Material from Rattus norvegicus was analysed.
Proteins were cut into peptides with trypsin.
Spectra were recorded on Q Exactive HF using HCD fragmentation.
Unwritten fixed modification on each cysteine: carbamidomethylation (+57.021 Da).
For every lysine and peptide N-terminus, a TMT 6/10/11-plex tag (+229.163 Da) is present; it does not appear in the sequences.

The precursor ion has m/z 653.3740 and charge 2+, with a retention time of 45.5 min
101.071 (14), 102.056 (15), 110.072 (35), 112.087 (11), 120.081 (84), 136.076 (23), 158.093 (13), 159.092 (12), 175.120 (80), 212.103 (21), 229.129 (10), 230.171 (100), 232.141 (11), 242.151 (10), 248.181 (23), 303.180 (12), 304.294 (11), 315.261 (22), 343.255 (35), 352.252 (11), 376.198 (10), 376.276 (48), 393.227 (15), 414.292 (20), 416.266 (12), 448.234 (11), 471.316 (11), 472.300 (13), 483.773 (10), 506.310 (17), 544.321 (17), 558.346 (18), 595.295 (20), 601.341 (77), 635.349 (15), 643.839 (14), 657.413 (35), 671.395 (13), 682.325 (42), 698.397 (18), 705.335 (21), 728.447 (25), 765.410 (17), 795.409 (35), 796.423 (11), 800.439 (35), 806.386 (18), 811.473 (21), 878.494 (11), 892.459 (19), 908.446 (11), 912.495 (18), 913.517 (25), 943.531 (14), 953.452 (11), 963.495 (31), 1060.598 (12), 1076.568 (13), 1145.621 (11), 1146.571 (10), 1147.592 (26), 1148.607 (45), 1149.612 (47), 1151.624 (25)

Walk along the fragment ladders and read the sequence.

Neutral precursor mass: 1304.733 Da, from m/z 653.3740 at charge 2+.

Beginning at water plus a proton (19.018), read the y ions from the C-terminus:
y1 175.120: +156.102 = R
y3 393.227: +218.107 = a gap (could be A + F, in either order)
y4 506.310: +113.083 = L/I
y5 635.349: +129.039 = E
y 892.459: +257.110 = a gap (could be A + W, or E + Q, in either order)
y 963.495: +71.036 = A
MH+ - last y ion: 342.25 = L/I with the terminal +229.16

b ladder, starting at 1.007 for a proton, read from the N-terminus:
b1 343.255: +342.248 = L/I with the terminal +229.16
b2 414.292: +71.037 = A
b3 471.316: +57.024 = G
b5 671.395: +200.079 = a gap (could be A + E, in either order)
b6 800.439: +129.044 = E
b7 913.517: +113.078 = L/I
b8 1060.598: +147.081 = F
Last b -> MH+ - H2O (whole peptide): 227.13 = a gap (could be A + R, or L/I + N, or Q + V, in either order)

Between the cleavages of b 1060.598 and y 175.120, by the precursor mass: 71.03 = A

These singly charged ions give only part of the sequence: LAG<200.079>ELFAR. L stands for leucine or isoleucine, which have the same mass.

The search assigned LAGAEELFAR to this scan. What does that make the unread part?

- AE: calculated 200.080, observed 200.079
Calculated mass 1304.729 Da; observed 1304.733 Da.

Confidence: 99%
Assigned peaks:
102.056 imm(E)
112.087 imm(R-17)
120.081 imm(F)
158.093 y1-17
175.120 y1
229.129 y2-17
230.171 intact tag
315.261 a1
343.255 b1
376.198 y3-17
393.227 y3
414.292 b2
471.316 b3
506.310 y4
635.349 y5
671.395 b5
800.439 b6
892.459 y8
913.517 b7
963.495 y9
1060.598 b8